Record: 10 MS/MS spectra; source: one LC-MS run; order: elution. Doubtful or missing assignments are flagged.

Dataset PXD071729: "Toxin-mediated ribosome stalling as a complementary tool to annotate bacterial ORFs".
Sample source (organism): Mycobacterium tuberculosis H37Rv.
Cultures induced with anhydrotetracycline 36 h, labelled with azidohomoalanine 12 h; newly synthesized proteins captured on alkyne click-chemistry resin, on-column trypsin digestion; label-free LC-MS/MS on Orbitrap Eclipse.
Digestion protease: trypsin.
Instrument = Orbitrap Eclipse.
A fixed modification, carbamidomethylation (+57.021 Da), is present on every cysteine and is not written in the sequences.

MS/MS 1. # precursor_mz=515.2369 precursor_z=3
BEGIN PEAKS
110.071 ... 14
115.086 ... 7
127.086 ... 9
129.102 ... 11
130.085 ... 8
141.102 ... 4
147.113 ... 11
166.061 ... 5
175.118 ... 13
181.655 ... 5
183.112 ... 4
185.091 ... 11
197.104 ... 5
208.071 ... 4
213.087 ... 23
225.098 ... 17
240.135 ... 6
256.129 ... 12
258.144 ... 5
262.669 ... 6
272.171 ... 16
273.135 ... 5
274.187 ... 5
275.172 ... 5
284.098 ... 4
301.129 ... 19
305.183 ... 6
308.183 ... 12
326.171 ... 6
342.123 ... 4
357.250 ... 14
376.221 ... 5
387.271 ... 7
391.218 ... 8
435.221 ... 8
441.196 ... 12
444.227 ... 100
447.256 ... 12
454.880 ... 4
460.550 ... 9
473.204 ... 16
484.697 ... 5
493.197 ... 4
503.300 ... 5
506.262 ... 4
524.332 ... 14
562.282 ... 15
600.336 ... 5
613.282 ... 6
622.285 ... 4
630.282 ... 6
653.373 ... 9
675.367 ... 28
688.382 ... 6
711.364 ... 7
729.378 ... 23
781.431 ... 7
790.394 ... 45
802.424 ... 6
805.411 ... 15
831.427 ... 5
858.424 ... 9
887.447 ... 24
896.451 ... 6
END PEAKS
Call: YHSDGSDGAEHLVR at M+1 (secure)
Elemental formula: C64H95N21O24
Theoretical neutral mass: 1541.6859 Da
Matched intensity: 18%
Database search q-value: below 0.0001
Organism: Mycobacterium tuberculosis
Peak assignments:
BEGIN PEAKS
110.071 ... 14 = imm. H
115.086 ... 7 = n/a
127.086 ... 9 = n/a
129.102 ... 11 = n/a
130.085 ... 8 = n/a
141.102 ... 4 = n/a
147.113 ... 11 = n/a
166.061 ... 5 = n/a
175.118 ... 13 = y1
181.655 ... 5 = n/a
183.112 ... 4 = n/a
185.091 ... 11 = n/a
197.104 ... 5 = n/a
208.071 ... 4 = n/a
213.087 ... 23 = n/a
225.098 ... 17 = n/a
240.135 ... 6 = n/a
256.129 ... 12 = n/a
258.144 ... 5 = n/a
262.669 ... 6 = y4 2+
272.171 ... 16 = n/a
273.135 ... 5 = a2
274.187 ... 5 = y2
275.172 ... 5 = n/a
284.098 ... 4 = n/a
301.129 ... 19 = b2
305.183 ... 6 = n/a
308.183 ... 12 = n/a
326.171 ... 6 = n/a
342.123 ... 4 = n/a
357.250 ... 14 = n/a
376.221 ... 5 = n/a
387.271 ... 7 = y3
391.218 ... 8 = y7 2+
435.221 ... 8 = n/a
441.196 ... 12 = n/a
444.227 ... 100 = n/a
447.256 ... 12 = n/a
454.880 ... 4 = n/a
460.550 ... 9 = y13 3+
473.204 ... 16 = n/a
484.697 ... 5 = n/a
493.197 ... 4 = n/a
503.300 ... 5 = n/a
506.262 ... 4 = n/a
524.332 ... 14 = y4
562.282 ... 15 = n/a
600.336 ... 5 = n/a
613.282 ... 6 = y12-NH3 2+
622.285 ... 4 = n/a
630.282 ... 6 = n/a
653.373 ... 9 = y5
675.367 ... 28 = n/a
688.382 ... 6 = n/a
711.364 ... 7 = n/a
729.378 ... 23 = n/a
781.431 ... 7 = y7
790.394 ... 45 = n/a
802.424 ... 6 = n/a
805.411 ... 15 = n/a
831.427 ... 5 = n/a
858.424 ... 9 = n/a
887.447 ... 24 = n/a
896.451 ... 6 = y8
END PEAKS

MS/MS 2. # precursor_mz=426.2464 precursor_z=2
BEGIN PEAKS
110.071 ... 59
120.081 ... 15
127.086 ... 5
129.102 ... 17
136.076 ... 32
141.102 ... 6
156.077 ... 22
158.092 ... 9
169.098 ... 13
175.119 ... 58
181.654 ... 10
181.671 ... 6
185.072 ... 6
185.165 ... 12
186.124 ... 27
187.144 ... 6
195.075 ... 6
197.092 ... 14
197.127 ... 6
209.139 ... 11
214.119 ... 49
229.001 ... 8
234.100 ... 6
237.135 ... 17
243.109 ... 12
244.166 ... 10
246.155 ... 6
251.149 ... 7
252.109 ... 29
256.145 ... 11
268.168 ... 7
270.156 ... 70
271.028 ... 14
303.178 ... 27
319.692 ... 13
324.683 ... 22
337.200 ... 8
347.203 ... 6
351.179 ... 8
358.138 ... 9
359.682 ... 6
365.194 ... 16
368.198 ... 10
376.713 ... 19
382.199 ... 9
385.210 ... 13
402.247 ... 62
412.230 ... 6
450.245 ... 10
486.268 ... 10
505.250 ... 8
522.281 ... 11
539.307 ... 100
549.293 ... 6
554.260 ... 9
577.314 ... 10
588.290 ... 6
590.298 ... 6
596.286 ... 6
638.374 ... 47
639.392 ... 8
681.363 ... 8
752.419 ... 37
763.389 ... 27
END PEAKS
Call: VNVHVQR (secure)
Elemental formula: C36H62N14O10
Theoretical neutral mass: 850.4773 Da
Matched intensity: 60%
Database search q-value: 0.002
Organism: Mycobacterium tuberculosis
Peak assignments:
BEGIN PEAKS
110.071 ... 59 = imm. H
120.081 ... 15 = n/a
127.086 ... 5 = n/a
129.102 ... 17 = n/a
136.076 ... 32 = n/a
141.102 ... 6 = n/a
156.077 ... 22 = n/a
158.092 ... 9 = y1-NH3
169.098 ... 13 = n/a
175.119 ... 58 = y1
181.654 ... 10 = n/a
181.671 ... 6 = n/a
185.072 ... 6 = n/a
185.165 ... 12 = n/a
186.124 ... 27 = a2
187.144 ... 6 = n/a
195.075 ... 6 = n/a
197.092 ... 14 = b2-NH3
197.127 ... 6 = n/a
209.139 ... 11 = internal VH-CO
214.119 ... 49 = b2
229.001 ... 8 = n/a
234.100 ... 6 = n/a
237.135 ... 17 = internal VH
243.109 ... 12 = n/a
244.166 ... 10 = n/a
246.155 ... 6 = n/a
251.149 ... 7 = n/a
252.109 ... 29 = n/a
256.145 ... 11 = n/a
268.168 ... 7 = n/a
270.156 ... 70 = y4 2+
271.028 ... 14 = n/a
303.178 ... 27 = y2
319.692 ... 13 = y5 2+
324.683 ... 22 = n/a
337.200 ... 8 = n/a
347.203 ... 6 = n/a
351.179 ... 8 = internal NVH
358.138 ... 9 = n/a
359.682 ... 6 = n/a
365.194 ... 16 = internal HVQ
368.198 ... 10 = y6-NH3 2+
376.713 ... 19 = y6 2+
382.199 ... 9 = n/a
385.210 ... 13 = n/a
402.247 ... 62 = y3
412.230 ... 6 = n/a
450.245 ... 10 = b4
486.268 ... 10 = n/a
505.250 ... 8 = n/a
522.281 ... 11 = y4-NH3
539.307 ... 100 = y4
549.293 ... 6 = n/a
554.260 ... 9 = n/a
577.314 ... 10 = n/a
588.290 ... 6 = n/a
590.298 ... 6 = n/a
596.286 ... 6 = n/a
638.374 ... 47 = y5
639.392 ... 8 = n/a
681.363 ... 8 = n/a
752.419 ... 37 = y6
763.389 ... 27 = n/a
END PEAKS

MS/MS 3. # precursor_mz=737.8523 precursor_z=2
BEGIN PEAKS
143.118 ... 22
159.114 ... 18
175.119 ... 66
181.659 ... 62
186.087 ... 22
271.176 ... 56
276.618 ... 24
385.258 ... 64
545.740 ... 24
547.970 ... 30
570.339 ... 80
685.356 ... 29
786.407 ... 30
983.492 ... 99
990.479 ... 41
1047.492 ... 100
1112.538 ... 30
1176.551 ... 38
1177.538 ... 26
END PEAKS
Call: AGGLEGGM(ox)TN(deam)GQPLR (secure)
Elemental formula: C59H99N19O23S
Theoretical neutral mass: 1473.6882 Da
Matched intensity: 76%
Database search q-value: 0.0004
Organism: Mycobacterium tuberculosis
Peak assignments:
BEGIN PEAKS
143.118 ... 22 = n/a
159.114 ... 18 = n/a
175.119 ... 66 = y1
181.659 ... 62 = n/a
186.087 ... 22 = b3
271.176 ... 56 = y2-NH3
276.618 ... 24 = n/a
385.258 ... 64 = y3
545.740 ... 24 = n/a
547.970 ... 30 = n/a
570.339 ... 80 = y5
685.356 ... 29 = y6
786.407 ... 30 = y7
983.492 ... 99 = y10-CH4SO
990.479 ... 41 = y9
1047.492 ... 100 = y10
1112.538 ... 30 = y11-CH4SO
1176.551 ... 38 = y11
1177.538 ... 26 = n/a
END PEAKS

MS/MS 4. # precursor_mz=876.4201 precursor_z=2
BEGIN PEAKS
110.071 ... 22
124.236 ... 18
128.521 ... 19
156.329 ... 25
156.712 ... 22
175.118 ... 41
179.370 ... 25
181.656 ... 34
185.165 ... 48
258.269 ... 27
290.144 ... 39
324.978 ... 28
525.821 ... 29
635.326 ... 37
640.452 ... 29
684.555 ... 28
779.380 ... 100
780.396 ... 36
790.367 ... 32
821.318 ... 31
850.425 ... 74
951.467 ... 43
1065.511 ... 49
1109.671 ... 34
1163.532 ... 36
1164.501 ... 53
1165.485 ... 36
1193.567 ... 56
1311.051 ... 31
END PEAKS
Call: VLGCQQNTAGSGAGFGAR at M+1 (probable)
Elemental formula: C71H115N25O25S
Theoretical neutral mass: 1749.8217 Da
Matched intensity: 41%
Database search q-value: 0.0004
Organism: Mycobacterium tuberculosis
Peak assignments:
BEGIN PEAKS
110.071 ... 22 = n/a
124.236 ... 18 = n/a
128.521 ... 19 = n/a
156.329 ... 25 = n/a
156.712 ... 22 = n/a
175.118 ... 41 = y1
179.370 ... 25 = n/a
181.656 ... 34 = n/a
185.165 ... 48 = a2
258.269 ... 27 = n/a
290.144 ... 39 = n/a
324.978 ... 28 = n/a
525.821 ... 29 = n/a
635.326 ... 37 = y7
640.452 ... 29 = n/a
684.555 ... 28 = n/a
779.380 ... 100 = y9
780.396 ... 36 = n/a
790.367 ... 32 = n/a
821.318 ... 31 = n/a
850.425 ... 74 = y10
951.467 ... 43 = y11
1065.511 ... 49 = y12
1109.671 ... 34 = n/a
1163.532 ... 36 = n/a
1164.501 ... 53 = n/a
1165.485 ... 36 = n/a
1193.567 ... 56 = y13
1311.051 ... 31 = n/a
END PEAKS

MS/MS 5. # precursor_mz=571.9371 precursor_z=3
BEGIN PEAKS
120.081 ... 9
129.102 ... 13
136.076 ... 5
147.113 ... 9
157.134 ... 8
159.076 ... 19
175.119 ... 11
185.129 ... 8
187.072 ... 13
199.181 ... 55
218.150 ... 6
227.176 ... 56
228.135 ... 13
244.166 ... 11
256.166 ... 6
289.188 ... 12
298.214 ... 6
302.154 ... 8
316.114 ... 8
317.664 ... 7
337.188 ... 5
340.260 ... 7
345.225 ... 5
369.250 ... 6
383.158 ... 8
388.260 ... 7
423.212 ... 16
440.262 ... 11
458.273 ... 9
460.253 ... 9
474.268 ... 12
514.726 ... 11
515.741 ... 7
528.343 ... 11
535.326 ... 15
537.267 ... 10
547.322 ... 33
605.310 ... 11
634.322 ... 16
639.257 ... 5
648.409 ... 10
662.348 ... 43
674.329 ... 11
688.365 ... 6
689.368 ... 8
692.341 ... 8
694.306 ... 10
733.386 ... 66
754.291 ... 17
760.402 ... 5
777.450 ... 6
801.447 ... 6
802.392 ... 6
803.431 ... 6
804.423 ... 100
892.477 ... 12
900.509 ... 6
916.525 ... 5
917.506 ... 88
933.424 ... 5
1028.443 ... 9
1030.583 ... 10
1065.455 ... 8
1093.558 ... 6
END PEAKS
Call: AGVVPPAEEDDPAEW(kyn)K (uncertain)
Peak assignments:
BEGIN PEAKS
120.081 ... 9 = n/a
129.102 ... 13 = y1-H2O
136.076 ... 5 = n/a
147.113 ... 9 = y1
157.134 ... 8 = n/a
159.076 ... 19 = n/a
175.119 ... 11 = n/a
185.129 ... 8 = n/a
187.072 ... 13 = n/a
199.181 ... 55 = n/a
218.150 ... 6 = n/a
227.176 ... 56 = n/a
228.135 ... 13 = b3
244.166 ... 11 = n/a
256.166 ... 6 = n/a
289.188 ... 12 = n/a
298.214 ... 6 = n/a
302.154 ... 8 = n/a
316.114 ... 8 = n/a
317.664 ... 7 = y5 2+
337.188 ... 5 = y2
340.260 ... 7 = n/a
345.225 ... 5 = n/a
369.250 ... 6 = n/a
383.158 ... 8 = n/a
388.260 ... 7 = n/a
423.212 ... 16 = n/a
440.262 ... 11 = n/a
458.273 ... 9 = n/a
460.253 ... 9 = n/a
474.268 ... 12 = n/a
514.726 ... 11 = n/a
515.741 ... 7 = n/a
528.343 ... 11 = n/a
535.326 ... 15 = n/a
537.267 ... 10 = y4
547.322 ... 33 = n/a
605.310 ... 11 = n/a
634.322 ... 16 = y5
639.257 ... 5 = n/a
648.409 ... 10 = n/a
662.348 ... 43 = n/a
674.329 ... 11 = n/a
688.365 ... 6 = n/a
689.368 ... 8 = n/a
692.341 ... 8 = n/a
694.306 ... 10 = y12 2+
733.386 ... 66 = n/a
754.291 ... 17 = n/a
760.402 ... 5 = n/a
777.450 ... 6 = n/a
801.447 ... 6 = n/a
802.392 ... 6 = n/a
803.431 ... 6 = n/a
804.423 ... 100 = n/a
892.477 ... 12 = n/a
900.509 ... 6 = n/a
916.525 ... 5 = n/a
917.506 ... 88 = n/a
933.424 ... 5 = n/a
1028.443 ... 9 = n/a
1030.583 ... 10 = n/a
1065.455 ... 8 = n/a
1093.558 ... 6 = n/a
END PEAKS

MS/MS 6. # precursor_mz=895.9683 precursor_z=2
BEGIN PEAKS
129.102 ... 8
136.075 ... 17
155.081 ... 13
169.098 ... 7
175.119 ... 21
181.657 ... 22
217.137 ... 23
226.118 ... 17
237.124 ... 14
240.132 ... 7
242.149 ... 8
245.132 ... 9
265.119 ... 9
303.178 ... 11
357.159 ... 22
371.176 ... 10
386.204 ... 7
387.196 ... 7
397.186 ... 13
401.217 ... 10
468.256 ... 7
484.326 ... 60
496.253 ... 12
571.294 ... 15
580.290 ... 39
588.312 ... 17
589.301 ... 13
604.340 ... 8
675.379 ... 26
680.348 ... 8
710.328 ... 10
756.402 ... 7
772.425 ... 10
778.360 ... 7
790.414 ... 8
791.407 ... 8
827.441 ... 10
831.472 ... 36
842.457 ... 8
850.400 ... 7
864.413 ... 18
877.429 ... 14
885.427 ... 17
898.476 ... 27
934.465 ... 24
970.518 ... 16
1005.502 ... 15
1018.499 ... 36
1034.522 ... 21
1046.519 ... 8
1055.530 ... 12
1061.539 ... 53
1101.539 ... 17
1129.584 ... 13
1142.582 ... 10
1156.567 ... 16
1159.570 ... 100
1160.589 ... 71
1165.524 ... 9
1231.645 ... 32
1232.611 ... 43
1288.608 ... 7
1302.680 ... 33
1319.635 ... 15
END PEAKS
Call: MIGSVAAVYANNDPVLR at M+1 (secure)
Elemental formula: C78H128N22O24S
Theoretical neutral mass: 1788.9193 Da
Matched intensity: 26%
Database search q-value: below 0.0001
Organism: Mycobacterium tuberculosis
Peak assignments:
BEGIN PEAKS
129.102 ... 8 = n/a
136.075 ... 17 = imm. Y
155.081 ... 13 = n/a
169.098 ... 7 = n/a
175.119 ... 21 = y1
181.657 ... 22 = n/a
217.137 ... 23 = a2
226.118 ... 17 = n/a
237.124 ... 14 = n/a
240.132 ... 7 = n/a
242.149 ... 8 = internal VAA
245.132 ... 9 = b2
265.119 ... 9 = n/a
303.178 ... 11 = n/a
357.159 ... 22 = n/a
371.176 ... 10 = b4-H2O
386.204 ... 7 = n/a
387.196 ... 7 = n/a
397.186 ... 13 = n/a
401.217 ... 10 = n/a
468.256 ... 7 = n/a
484.326 ... 60 = y4
496.253 ... 12 = n/a
571.294 ... 15 = n/a
580.290 ... 39 = n/a
588.312 ... 17 = n/a
589.301 ... 13 = n/a
604.340 ... 8 = n/a
675.379 ... 26 = n/a
680.348 ... 8 = n/a
710.328 ... 10 = n/a
756.402 ... 7 = n/a
772.425 ... 10 = n/a
778.360 ... 7 = n/a
790.414 ... 8 = n/a
791.407 ... 8 = n/a
827.441 ... 10 = y7
831.472 ... 36 = n/a
842.457 ... 8 = n/a
850.400 ... 7 = n/a
864.413 ... 18 = n/a
877.429 ... 14 = n/a
885.427 ... 17 = n/a
898.476 ... 27 = y8
934.465 ... 24 = n/a
970.518 ... 16 = n/a
1005.502 ... 15 = n/a
1018.499 ... 36 = n/a
1034.522 ... 21 = n/a
1046.519 ... 8 = n/a
1055.530 ... 12 = n/a
1061.539 ... 53 = y9
1101.539 ... 17 = n/a
1129.584 ... 13 = n/a
1142.582 ... 10 = n/a
1156.567 ... 16 = n/a
1159.570 ... 100 = n/a
1160.589 ... 71 = n/a
1165.524 ... 9 = n/a
1231.645 ... 32 = y11
1232.611 ... 43 = n/a
1288.608 ... 7 = b13-H2O
1302.680 ... 33 = y12
1319.635 ... 15 = n/a
END PEAKS

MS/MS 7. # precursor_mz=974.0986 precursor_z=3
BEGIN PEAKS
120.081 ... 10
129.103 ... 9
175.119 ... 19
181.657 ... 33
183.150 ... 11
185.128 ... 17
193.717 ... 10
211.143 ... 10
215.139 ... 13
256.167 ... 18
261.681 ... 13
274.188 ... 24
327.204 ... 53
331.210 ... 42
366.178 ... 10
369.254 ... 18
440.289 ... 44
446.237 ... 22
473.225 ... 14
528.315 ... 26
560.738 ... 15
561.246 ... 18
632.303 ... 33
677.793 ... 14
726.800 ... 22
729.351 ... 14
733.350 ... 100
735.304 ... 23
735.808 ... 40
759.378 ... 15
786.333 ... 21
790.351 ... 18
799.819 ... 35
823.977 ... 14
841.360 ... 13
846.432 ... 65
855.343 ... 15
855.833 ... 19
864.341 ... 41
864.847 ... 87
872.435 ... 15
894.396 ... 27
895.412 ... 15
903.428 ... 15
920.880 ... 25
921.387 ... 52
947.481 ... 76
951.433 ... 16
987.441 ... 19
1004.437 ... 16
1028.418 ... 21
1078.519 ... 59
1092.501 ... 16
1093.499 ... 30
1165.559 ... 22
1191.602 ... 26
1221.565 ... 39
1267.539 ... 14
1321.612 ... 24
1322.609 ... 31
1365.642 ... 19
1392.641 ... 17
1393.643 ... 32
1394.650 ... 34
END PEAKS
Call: LDHSEHAGSGEFSDEELMTITADDVGR at M+2 (secure)
Elemental formula: C120H184N34O49S
Theoretical neutral mass: 2917.2672 Da
Matched intensity: 50%
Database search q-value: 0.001
Organism: Mycobacterium tuberculosis
Peak assignments:
BEGIN PEAKS
120.081 ... 10 = imm. F
129.103 ... 9 = n/a
175.119 ... 19 = y1
181.657 ... 33 = n/a
183.150 ... 11 = n/a
185.128 ... 17 = n/a
193.717 ... 10 = n/a
211.143 ... 10 = n/a
215.139 ... 13 = n/a
256.167 ... 18 = n/a
261.681 ... 13 = n/a
274.188 ... 24 = n/a
327.204 ... 53 = n/a
331.210 ... 42 = y3
366.178 ... 10 = b3
369.254 ... 18 = n/a
440.289 ... 44 = n/a
446.237 ... 22 = y4
473.225 ... 14 = n/a
528.315 ... 26 = n/a
560.738 ... 15 = b11 2+
561.246 ... 18 = n/a
632.303 ... 33 = y6
677.793 ... 14 = b13 2+
726.800 ... 22 = n/a
729.351 ... 14 = n/a
733.350 ... 100 = y7
735.304 ... 23 = b14 2+
735.808 ... 40 = b14 2+ isotope
759.378 ... 15 = n/a
786.333 ... 21 = n/a
790.351 ... 18 = b7
799.819 ... 35 = b15 2+
823.977 ... 14 = n/a
841.360 ... 13 = n/a
846.432 ... 65 = y8
855.343 ... 15 = b16-H2O 2+
855.833 ... 19 = n/a
864.341 ... 41 = b16 2+
864.847 ... 87 = b16 2+ isotope
872.435 ... 15 = n/a
894.396 ... 27 = n/a
895.412 ... 15 = n/a
903.428 ... 15 = n/a
920.880 ... 25 = b17 2+
921.387 ... 52 = b17 2+ isotope
947.481 ... 76 = y9
951.433 ... 16 = n/a
987.441 ... 19 = n/a
1004.437 ... 16 = n/a
1028.418 ... 21 = n/a
1078.519 ... 59 = y10
1092.501 ... 16 = n/a
1093.499 ... 30 = n/a
1165.559 ... 22 = n/a
1191.602 ... 26 = y11
1221.565 ... 39 = n/a
1267.539 ... 14 = b12
1321.612 ... 24 = n/a
1322.609 ... 31 = n/a
1365.642 ... 19 = n/a
1392.641 ... 17 = n/a
1393.643 ... 32 = n/a
1394.650 ... 34 = n/a
END PEAKS

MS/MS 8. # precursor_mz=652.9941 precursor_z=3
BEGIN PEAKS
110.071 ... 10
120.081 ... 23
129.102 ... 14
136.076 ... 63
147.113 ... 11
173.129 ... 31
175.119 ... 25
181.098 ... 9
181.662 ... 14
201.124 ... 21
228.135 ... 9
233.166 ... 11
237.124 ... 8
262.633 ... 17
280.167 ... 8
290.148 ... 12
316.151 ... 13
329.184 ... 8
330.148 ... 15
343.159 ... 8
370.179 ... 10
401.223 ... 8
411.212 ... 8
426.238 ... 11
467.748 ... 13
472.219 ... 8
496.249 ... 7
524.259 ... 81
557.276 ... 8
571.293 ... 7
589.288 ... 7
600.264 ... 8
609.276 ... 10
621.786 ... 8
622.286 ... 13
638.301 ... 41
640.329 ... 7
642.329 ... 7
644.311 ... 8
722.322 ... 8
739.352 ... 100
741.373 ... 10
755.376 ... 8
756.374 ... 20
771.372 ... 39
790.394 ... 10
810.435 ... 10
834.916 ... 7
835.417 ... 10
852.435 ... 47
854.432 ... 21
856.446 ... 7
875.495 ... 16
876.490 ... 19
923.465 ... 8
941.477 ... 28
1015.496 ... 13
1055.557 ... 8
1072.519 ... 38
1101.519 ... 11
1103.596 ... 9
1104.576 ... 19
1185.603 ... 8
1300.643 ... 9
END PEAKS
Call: MPTVQVDIGYITNPHDR at M+1 (secure)
Elemental formula: C85H134N24O27S
Theoretical neutral mass: 1954.9571 Da
Matched intensity: 62%
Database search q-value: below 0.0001
Organism: Mycobacterium tuberculosis
Peak assignments:
BEGIN PEAKS
110.071 ... 10 = imm. H
120.081 ... 23 = n/a
129.102 ... 14 = n/a
136.076 ... 63 = imm. Y
147.113 ... 11 = n/a
173.129 ... 31 = internal TV-CO
175.119 ... 25 = y1
181.098 ... 9 = n/a
181.662 ... 14 = n/a
201.124 ... 21 = internal TV
228.135 ... 9 = internal VQ
233.166 ... 11 = n/a
237.124 ... 8 = n/a
262.633 ... 17 = y4 2+
280.167 ... 8 = n/a
290.148 ... 12 = y2
316.151 ... 13 = n/a
329.184 ... 8 = internal TVQ
330.148 ... 15 = b3
343.159 ... 8 = internal QVD
370.179 ... 10 = y6 2+
401.223 ... 8 = n/a
411.212 ... 8 = n/a
426.238 ... 11 = internal PTVQ
467.748 ... 13 = n/a
472.219 ... 8 = n/a
496.249 ... 7 = n/a
524.259 ... 81 = y4
557.276 ... 8 = b5
571.293 ... 7 = n/a
589.288 ... 7 = n/a
600.264 ... 8 = n/a
609.276 ... 10 = n/a
621.786 ... 8 = n/a
622.286 ... 13 = n/a
638.301 ... 41 = y5
640.329 ... 7 = internal PTVQVD
642.329 ... 7 = n/a
644.311 ... 8 = n/a
722.322 ... 8 = y6-NH3
739.352 ... 100 = y6
741.373 ... 10 = n/a
755.376 ... 8 = y13-H2O 2+
756.374 ... 20 = n/a
771.372 ... 39 = b7
790.394 ... 10 = n/a
810.435 ... 10 = n/a
834.916 ... 7 = n/a
835.417 ... 10 = n/a
852.435 ... 47 = y7
854.432 ... 21 = n/a
856.446 ... 7 = n/a
875.495 ... 16 = n/a
876.490 ... 19 = n/a
923.465 ... 8 = b9-H2O
941.477 ... 28 = b9
1015.496 ... 13 = y8
1055.557 ... 8 = n/a
1072.519 ... 38 = y9
1101.519 ... 11 = n/a
1103.596 ... 9 = n/a
1104.576 ... 19 = n/a
1185.603 ... 8 = y10
1300.643 ... 9 = n/a
END PEAKS

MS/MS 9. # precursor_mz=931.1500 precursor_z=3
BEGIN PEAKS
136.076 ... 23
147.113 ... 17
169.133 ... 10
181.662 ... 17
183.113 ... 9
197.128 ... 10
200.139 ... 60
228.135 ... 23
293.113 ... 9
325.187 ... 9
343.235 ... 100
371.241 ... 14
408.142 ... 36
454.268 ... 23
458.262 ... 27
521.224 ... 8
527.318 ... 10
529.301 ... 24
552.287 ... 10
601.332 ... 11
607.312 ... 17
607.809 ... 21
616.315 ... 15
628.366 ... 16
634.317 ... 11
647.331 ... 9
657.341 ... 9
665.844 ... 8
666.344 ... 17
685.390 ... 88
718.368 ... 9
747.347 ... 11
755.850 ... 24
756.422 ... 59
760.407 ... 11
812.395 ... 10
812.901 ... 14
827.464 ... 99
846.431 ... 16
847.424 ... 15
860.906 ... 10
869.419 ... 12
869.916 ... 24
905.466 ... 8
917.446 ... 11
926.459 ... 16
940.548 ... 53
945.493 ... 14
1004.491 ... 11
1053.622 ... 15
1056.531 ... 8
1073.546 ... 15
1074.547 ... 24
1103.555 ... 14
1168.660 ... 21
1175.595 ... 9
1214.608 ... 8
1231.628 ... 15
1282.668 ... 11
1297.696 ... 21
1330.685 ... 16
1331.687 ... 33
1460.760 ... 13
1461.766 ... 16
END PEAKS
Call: NLPAGHGLNAQTGVYEDLLAAGVADPVK at M+1 (favoured); else NLPAGHGLNAQ(deam)TGVYEDLLAAGVADPVK (outside chance)
Peak assignments for the first candidate:
BEGIN PEAKS
136.076 ... 23 = imm. Y
147.113 ... 17 = y1
169.133 ... 10 = internal PV-CO
181.662 ... 17 = n/a
183.113 ... 9 = n/a
197.128 ... 10 = internal PV
200.139 ... 60 = a2
228.135 ... 23 = b2
293.113 ... 9 = internal YE
325.187 ... 9 = b3
343.235 ... 100 = y3
371.241 ... 14 = n/a
408.142 ... 36 = internal YED
454.268 ... 23 = n/a
458.262 ... 27 = y4
521.224 ... 8 = internal YEDL
527.318 ... 10 = y11 2+
529.301 ... 24 = y5
552.287 ... 10 = n/a
601.332 ... 11 = n/a
607.312 ... 17 = b13-H2O 2+
607.809 ... 21 = b13-NH3 2+
616.315 ... 15 = b13 2+
628.366 ... 16 = y6
634.317 ... 11 = n/a
647.331 ... 9 = b7
657.341 ... 9 = b14-NH3 2+
665.844 ... 8 = b14 2+
666.344 ... 17 = b14 2+ isotope
685.390 ... 88 = y7
718.368 ... 9 = n/a
747.347 ... 11 = n/a
755.850 ... 24 = n/a
756.422 ... 59 = y8
760.407 ... 11 = b8
812.395 ... 10 = n/a
812.901 ... 14 = n/a
827.464 ... 99 = y9
846.431 ... 16 = n/a
847.424 ... 15 = n/a
860.906 ... 10 = b17-NH3 2+
869.419 ... 12 = b17 2+
869.916 ... 24 = b17 2+ isotope
905.466 ... 8 = n/a
917.446 ... 11 = b18-NH3 2+
926.459 ... 16 = n/a
940.548 ... 53 = y10
945.493 ... 14 = b10
1004.491 ... 11 = n/a
1053.622 ... 15 = y11
1056.531 ... 8 = b11-NH3
1073.546 ... 15 = b11
1074.547 ... 24 = b11 isotope
1103.555 ... 14 = n/a
1168.660 ... 21 = y12
1175.595 ... 9 = n/a
1214.608 ... 8 = b13-NH3
1231.628 ... 15 = b13
1282.668 ... 11 = n/a
1297.696 ... 21 = y13
1330.685 ... 16 = b14
1331.687 ... 33 = b14 isotope
1460.760 ... 13 = y14
1461.766 ... 16 = y14 isotope
END PEAKS

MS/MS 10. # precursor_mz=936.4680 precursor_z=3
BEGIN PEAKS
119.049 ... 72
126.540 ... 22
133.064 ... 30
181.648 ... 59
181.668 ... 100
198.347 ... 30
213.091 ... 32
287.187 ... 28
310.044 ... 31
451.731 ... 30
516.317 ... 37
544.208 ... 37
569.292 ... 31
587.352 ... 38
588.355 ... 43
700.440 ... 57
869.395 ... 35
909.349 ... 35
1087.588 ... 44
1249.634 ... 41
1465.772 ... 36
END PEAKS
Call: M(ox)DPTTPLTAADIVNTYDEAALADILR at M+1 (uncertain)
Peak assignments:
BEGIN PEAKS
119.049 ... 72 = n/a
126.540 ... 22 = n/a
133.064 ... 30 = n/a
181.648 ... 59 = n/a
181.668 ... 100 = n/a
198.347 ... 30 = n/a
213.091 ... 32 = n/a
287.187 ... 28 = n/a
310.044 ... 31 = n/a
451.731 ... 30 = n/a
516.317 ... 37 = y4
544.208 ... 37 = b5-H2O
569.292 ... 31 = internal PLTAAD
587.352 ... 38 = y5
588.355 ... 43 = y5 isotope
700.440 ... 57 = y6
869.395 ... 35 = n/a
909.349 ... 35 = n/a
1087.588 ... 44 = n/a
1249.634 ... 41 = y11
1465.772 ... 36 = n/a
END PEAKS